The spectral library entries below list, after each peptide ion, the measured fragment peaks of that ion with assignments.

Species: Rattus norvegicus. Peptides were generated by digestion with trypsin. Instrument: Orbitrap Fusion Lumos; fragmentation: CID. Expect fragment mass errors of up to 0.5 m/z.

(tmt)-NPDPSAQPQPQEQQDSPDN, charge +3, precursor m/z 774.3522
m/z 989.1 relInt 100 assignment b16^2+
m/z 939.5 relInt 85 assignment b7
m/z 345.2 relInt 35 assignment y3
m/z 1157.5 relInt 24 assignment y10
m/z 811.4 relInt 19 assignment b6
m/z 1038.5 relInt 18
m/z 756.2 relInt 18
m/z 1164.6 relInt 17 assignment b9
m/z 980.2 relInt 16 assignment b16-H2O^2+
m/z 556.3 relInt 16 assignment b3
m/z 674.4 relInt 13
m/z 1382.6 relInt 13 assignment y12
m/z 682.9 relInt 13 assignment y12-H2O^2+
m/z 432.2 relInt 13 assignment y4
m/z 888.0 relInt 12 assignment b14^2+
m/z 691.8 relInt 12
m/z 940.5 relInt 11 assignment b7 iso1
m/z 762.3 relInt 10
m/z 675.2 relInt 9
m/z 397.3 relInt 9
m/z 1166.5 relInt 8
m/z 765.5 relInt 8
m/z 708.3 relInt 7
m/z 759.9 relInt 7 assignment b12^2+
m/z 945.5 relInt 7 assignment b15^2+
m/z 951.4 relInt 7
m/z 715.0 relInt 6
m/z 582.9 relInt 6 assignment b9^2+
m/z 803.3 relInt 6 assignment y7
m/z 344.3 relInt 6 assignment b1
m/z 740.4 relInt 6 assignment b5
m/z 990.0 relInt 5
m/z 1116.6 relInt 5
m/z 786.4 relInt 5 assignment y7-NH3
m/z 813.4 relInt 5
m/z 836.4 relInt 5
m/z 938.6 relInt 5
m/z 547.2 relInt 5 assignment y5
m/z 470.2 relInt 5
m/z 1158.5 relInt 5 assignment y10 iso1
m/z 580.2 relInt 4
m/z 724.4 relInt 4
m/z 1039.4 relInt 4
m/z 1139.5 relInt 4 assignment y10-H2O
m/z 1095.1 relInt 4 assignment b18^2+
m/z 1421.6 relInt 4
m/z 722.3 relInt 4 assignment b5-H2O
m/z 327.1 relInt 4
m/z 406.2 relInt 3
m/z 658.3 relInt 3 assignment y6-NH3
m/z 932.3 relInt 3 assignment y8
m/z 384.2 relInt 3
m/z 226.2 relInt 3
m/z 1020.5 relInt 3
m/z 812.3 relInt 3 assignment b6 iso1
m/z 746.7 relInt 3
m/z 742.5 relInt 3
m/z 659.4 relInt 3
m/z 741.4 relInt 3 assignment b5 iso1
m/z 752.5 relInt 3
m/z 1364.6 relInt 3 assignment y12-H2O
m/z 570.3 relInt 3
m/z 936.5 relInt 3 assignment b15-H2O^2+
m/z 730.3 relInt 3
Match probability: 0.99

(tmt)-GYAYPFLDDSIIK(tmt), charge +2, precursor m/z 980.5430
m/z 1277.7 relInt 100
m/z 684.4 relInt 91 assignment b4
m/z 1276.8 relInt 71 assignment y9
m/z 689.5 relInt 56 assignment y4
m/z 521.3 relInt 51 assignment b3
m/z 1272.7 relInt 46
m/z 1271.8 relInt 43 assignment b9
m/z 915.4 relInt 43
m/z 929.9 relInt 43
m/z 376.3 relInt 36 assignment y1
m/z 1157.7 relInt 34
m/z 834.5 relInt 33
m/z 656.4 relInt 29 assignment a4
m/z 804.5 relInt 29 assignment y5
m/z 450.2 relInt 27 assignment b2
m/z 1032.6 relInt 26 assignment y7
m/z 971.7 relInt 25 assignment precursor-H2O^2+
m/z 1145.2 relInt 25
m/z 685.3 relInt 25 assignment b4 iso1
m/z 489.4 relInt 24 assignment y2
m/z 936.5 relInt 24
m/z 1273.8 relInt 24
m/z 1131.8 relInt 24
m/z 1249.6 relInt 24
m/z 959.8 relInt 22
m/z 928.7 relInt 22
m/z 1585.8 relInt 21
m/z 1101.5 relInt 21
m/z 690.5 relInt 20 assignment y4 iso1
m/z 1132.9 relInt 18
m/z 1187.6 relInt 18
m/z 1156.7 relInt 18 assignment b8
m/z 1440.9 relInt 17
m/z 972.6 relInt 17
m/z 1042.8 relInt 17
m/z 657.5 relInt 17
m/z 672.1 relInt 16
m/z 1100.7 relInt 16
m/z 793.4 relInt 15
m/z 805.5 relInt 15 assignment y5 iso1
m/z 1016.7 relInt 15
m/z 946.1 relInt 15
m/z 1804.1 relInt 15
m/z 1093.1 relInt 15
m/z 807.5 relInt 14
m/z 904.1 relInt 14
m/z 1806.9 relInt 14
m/z 750.8 relInt 14
m/z 906.6 relInt 13
m/z 522.4 relInt 13 assignment b3 iso1
m/z 903.2 relInt 13
m/z 919.6 relInt 13 assignment y6
m/z 1163.8 relInt 13
m/z 874.2 relInt 13
m/z 1439.9 relInt 13 assignment y10
m/z 1107.5 relInt 13
m/z 1054.0 relInt 13
m/z 841.8 relInt 12
m/z 1078.8 relInt 12
m/z 1585.0 relInt 12 assignment b12
m/z 1083.9 relInt 12
m/z 920.6 relInt 12
m/z 967.1 relInt 12
m/z 1201.3 relInt 12
Match probability: 0.99

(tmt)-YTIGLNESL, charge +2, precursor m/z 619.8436
m/z 610.7 relInt 100 assignment precursor-H2O^2+
m/z 554.3 relInt 95
m/z 510.8 relInt 49
m/z 601.8 relInt 43
m/z 1020.5 relInt 38 assignment b7
m/z 777.5 relInt 37 assignment b5
m/z 611.4 relInt 27
m/z 607.4 relInt 26 assignment b3
m/z 545.5 relInt 23
m/z 376.2 relInt 22
m/z 602.4 relInt 19
m/z 537.3 relInt 18
m/z 575.1 relInt 17 assignment y5
m/z 584.3 relInt 17
m/z 542.7 relInt 16
m/z 659.5 relInt 16
m/z 463.3 relInt 16
m/z 540.3 relInt 16
m/z 603.4 relInt 15
m/z 570.4 relInt 15
m/z 694.6 relInt 14
m/z 489.3 relInt 14
m/z 605.8 relInt 13
m/z 462.2 relInt 12 assignment y4
m/z 891.5 relInt 12 assignment b6
m/z 529.3 relInt 11
m/z 490.4 relInt 11
m/z 577.3 relInt 10
m/z 862.2 relInt 10
m/z 665.8 relInt 10
m/z 604.5 relInt 10
m/z 608.1 relInt 10
m/z 632.3 relInt 10 assignment y6
m/z 863.4 relInt 9
m/z 534.3 relInt 9
m/z 782.3 relInt 9
m/z 589.7 relInt 8
m/z 740.4 relInt 8
m/z 571.4 relInt 8
m/z 563.3 relInt 8
m/z 846.5 relInt 8 assignment y8
m/z 730.4 relInt 8
m/z 377.2 relInt 7
m/z 597.9 relInt 7
m/z 596.8 relInt 7
m/z 219.2 relInt 7 assignment y2
m/z 494.2 relInt 7 assignment b2
m/z 871.5 relInt 7
m/z 555.5 relInt 7
m/z 508.5 relInt 7
m/z 499.8 relInt 7
m/z 731.4 relInt 7
m/z 581.7 relInt 6
m/z 671.9 relInt 6
m/z 588.8 relInt 6
m/z 745.4 relInt 6 assignment y7
m/z 593.2 relInt 6
m/z 553.5 relInt 6
m/z 592.0 relInt 6
m/z 732.4 relInt 6
m/z 492.5 relInt 6
m/z 531.4 relInt 5
m/z 576.2 relInt 5 assignment y5 iso1
m/z 528.6 relInt 5
Match probability: 0.99

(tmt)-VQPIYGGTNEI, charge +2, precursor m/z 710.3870
m/z 644.8 relInt 100
m/z 701.4 relInt 71 assignment precursor-H2O^2+
m/z 830.5 relInt 30 assignment b5
m/z 692.9 relInt 28
m/z 667.4 relInt 28 assignment b4
m/z 692.2 relInt 20
m/z 753.2 relInt 18 assignment y7
m/z 457.3 relInt 17 assignment b2
m/z 590.2 relInt 15 assignment y6
m/z 545.3 relInt 15
m/z 963.5 relInt 12 assignment y9
m/z 635.6 relInt 9
m/z 604.4 relInt 8
m/z 1159.6 relInt 8 assignment b9
m/z 1045.6 relInt 8 assignment b8
m/z 678.8 relInt 7
m/z 665.9 relInt 7
m/z 432.2 relInt 7
m/z 573.3 relInt 7 assignment y6-NH3
m/z 643.9 relInt 6
m/z 685.8 relInt 6
m/z 687.1 relInt 6
m/z 807.4 relInt 6
m/z 619.8 relInt 6
m/z 654.0 relInt 6
m/z 696.5 relInt 6
m/z 688.8 relInt 5
m/z 680.1 relInt 5
m/z 544.3 relInt 5
m/z 698.5 relInt 5
m/z 603.7 relInt 5
m/z 694.2 relInt 5
m/z 655.1 relInt 5
m/z 645.8 relInt 5
m/z 597.0 relInt 5
m/z 887.5 relInt 5 assignment b6
m/z 1091.5 relInt 5 assignment y10
m/z 695.7 relInt 5
m/z 345.2 relInt 5
m/z 642.8 relInt 5
m/z 700.5 relInt 5
m/z 301.3 relInt 5 assignment a1
m/z 431.3 relInt 5
m/z 697.5 relInt 4
m/z 675.3 relInt 4
m/z 613.6 relInt 4
m/z 571.2 relInt 4
m/z 652.1 relInt 4
m/z 691.0 relInt 4
m/z 575.5 relInt 4
m/z 656.8 relInt 4
m/z 660.8 relInt 4
m/z 785.3 relInt 4
m/z 748.8 relInt 4
m/z 944.6 relInt 4 assignment b7
m/z 537.1 relInt 3
m/z 622.2 relInt 3
m/z 658.0 relInt 3
m/z 609.6 relInt 3
m/z 933.0 relInt 3
m/z 682.2 relInt 3
m/z 946.6 relInt 3
m/z 563.1 relInt 3
m/z 689.6 relInt 3
Match probability: 0.99

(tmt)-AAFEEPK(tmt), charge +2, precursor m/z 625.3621
m/z 473.3 relInt 100 assignment y2
m/z 777.4 relInt 79 assignment b5
m/z 1091.6 relInt 54
m/z 648.3 relInt 36 assignment b4
m/z 616.3 relInt 29 assignment precursor-H2O^2+
m/z 593.5 relInt 26
m/z 949.6 relInt 26 assignment y6
m/z 693.8 relInt 22
m/z 878.5 relInt 22 assignment y5
m/z 519.3 relInt 21 assignment b3
m/z 376.3 relInt 20 assignment y1
m/z 731.4 relInt 20 assignment y4
m/z 301.2 relInt 19 assignment b1
m/z 1093.6 relInt 18
m/z 1092.6 relInt 18
m/z 230.2 relInt 17
m/z 602.4 relInt 16 assignment y3
m/z 1020.6 relInt 16
m/z 372.2 relInt 15 assignment b2
m/z 584.5 relInt 15
m/z 404.2 relInt 12
m/z 749.5 relInt 11
m/z 604.2 relInt 10
m/z 905.6 relInt 9
m/z 489.3 relInt 9
m/z 485.8 relInt 8
m/z 676.1 relInt 8
m/z 619.5 relInt 7
m/z 273.2 relInt 7 assignment a1
m/z 520.4 relInt 7 assignment b3 iso1
m/z 874.4 relInt 6 assignment b6
m/z 491.3 relInt 6 assignment a3
m/z 614.3 relInt 6
m/z 649.3 relInt 6 assignment b4 iso1
m/z 592.7 relInt 5
m/z 612.7 relInt 5
m/z 618.3 relInt 5
m/z 713.3 relInt 5 assignment y4-H2O
m/z 780.4 relInt 5
m/z 546.3 relInt 5
m/z 344.3 relInt 5 assignment a2
m/z 617.2 relInt 5
m/z 1074.6 relInt 4
m/z 778.4 relInt 4 assignment b5 iso1
m/z 547.4 relInt 4
m/z 858.7 relInt 4
m/z 472.2 relInt 4
m/z 1094.5 relInt 4
m/z 689.3 relInt 4
m/z 609.2 relInt 4
m/z 571.9 relInt 4
m/z 669.8 relInt 4
m/z 750.4 relInt 3
m/z 389.2 relInt 3
m/z 650.5 relInt 3
m/z 556.3 relInt 3
m/z 460.3 relInt 3
m/z 892.4 relInt 3
m/z 575.2 relInt 3
m/z 818.4 relInt 3
m/z 647.2 relInt 3
m/z 607.2 relInt 3
m/z 529.1 relInt 2
m/z 873.4 relInt 2
Match probability: 0.99